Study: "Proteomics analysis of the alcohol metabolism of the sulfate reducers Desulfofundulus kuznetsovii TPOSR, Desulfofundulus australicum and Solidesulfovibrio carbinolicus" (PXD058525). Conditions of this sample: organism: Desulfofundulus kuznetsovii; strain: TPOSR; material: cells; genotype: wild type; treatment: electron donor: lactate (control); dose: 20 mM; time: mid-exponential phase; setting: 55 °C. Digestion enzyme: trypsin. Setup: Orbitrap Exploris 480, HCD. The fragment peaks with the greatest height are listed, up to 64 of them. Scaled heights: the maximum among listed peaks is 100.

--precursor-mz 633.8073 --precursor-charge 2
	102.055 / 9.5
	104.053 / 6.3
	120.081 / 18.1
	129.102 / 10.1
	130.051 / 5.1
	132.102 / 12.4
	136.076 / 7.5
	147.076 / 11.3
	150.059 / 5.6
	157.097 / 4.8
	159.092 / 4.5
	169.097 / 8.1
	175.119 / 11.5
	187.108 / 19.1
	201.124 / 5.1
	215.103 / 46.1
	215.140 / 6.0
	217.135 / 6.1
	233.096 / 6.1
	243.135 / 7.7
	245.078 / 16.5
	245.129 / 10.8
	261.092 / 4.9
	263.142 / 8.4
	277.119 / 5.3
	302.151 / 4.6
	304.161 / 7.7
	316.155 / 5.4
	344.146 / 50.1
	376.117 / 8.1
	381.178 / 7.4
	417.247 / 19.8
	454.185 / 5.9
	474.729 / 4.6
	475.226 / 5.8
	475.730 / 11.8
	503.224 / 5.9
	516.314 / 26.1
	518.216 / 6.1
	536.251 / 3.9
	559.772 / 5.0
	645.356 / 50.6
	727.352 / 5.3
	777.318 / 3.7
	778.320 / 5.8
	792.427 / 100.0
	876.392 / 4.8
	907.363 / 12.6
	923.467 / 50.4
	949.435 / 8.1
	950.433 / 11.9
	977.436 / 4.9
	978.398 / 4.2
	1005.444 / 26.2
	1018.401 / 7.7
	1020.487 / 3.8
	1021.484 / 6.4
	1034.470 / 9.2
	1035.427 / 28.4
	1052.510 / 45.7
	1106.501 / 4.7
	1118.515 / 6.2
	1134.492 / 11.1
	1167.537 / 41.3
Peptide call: VDEMFEVIER
Probability: 0.99
PTMs: none
Elemental formula: C55H87N13O19S
Theoretical neutral mass: 1265.5962 Da
Error: +3.0 ppm
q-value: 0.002
Precursor neutral mass: 1265.600 Da
Order not fixed by the main ion series: none
Fragment assignments:
- 792.43: y6
- 645.36: y5
- 923.47: y7
- 344.15: b3
- 215.10: b2
- 1052.51: y8
- 1167.54: y9
- 516.31: y4
- 417.25: y3
- 187.11: a2
- 120.08: imm F
- 245.08: internal DE
- 175.12: y1
- 102.06: imm E
- 376.12: internal DEM
- 304.16: y2
- 243.14: internal IE
- 104.05: imm M
- 233.10: internal EM-CO
- 215.14: internal IE-CO
- 277.12: internal FE
- 261.09: internal EM